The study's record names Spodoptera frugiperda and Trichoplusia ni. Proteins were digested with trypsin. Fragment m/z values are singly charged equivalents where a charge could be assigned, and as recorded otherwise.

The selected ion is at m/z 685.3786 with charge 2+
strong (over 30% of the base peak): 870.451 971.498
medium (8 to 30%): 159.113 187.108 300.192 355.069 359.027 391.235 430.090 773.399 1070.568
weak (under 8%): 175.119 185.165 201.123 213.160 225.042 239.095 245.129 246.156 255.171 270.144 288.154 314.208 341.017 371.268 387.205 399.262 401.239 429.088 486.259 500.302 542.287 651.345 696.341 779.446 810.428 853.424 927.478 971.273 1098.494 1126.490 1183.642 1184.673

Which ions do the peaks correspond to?
- 870.451: y(7)
- 971.498: y(8)
- 300.192: b(3)
- 1070.568: y(9)
- 187.108: b(2)
- 773.399: y(6)
- 159.113: a(2)
- 399.262: b(4)
- 1183.642: y(10)
- 213.160: internal-VL
- 175.119: y(1)
- 185.165: internal-VL-CO
- 853.424: y(7)-NH3
- 201.123: internal-VT
- 314.208: internal-LVT
- 696.341: internal-PPVC[Carbamidomethyl]LE
- 387.205: y(6)++
- 371.268: a(4)

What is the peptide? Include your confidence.
SVLVTPPVC[Carbamidomethyl]LER (confidence 99%)

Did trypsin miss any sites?
There are none.

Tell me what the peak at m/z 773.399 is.
You are looking at y(6) at m/z 773.399, which corresponds to the last 6 residues (PVCLER), charge 1+.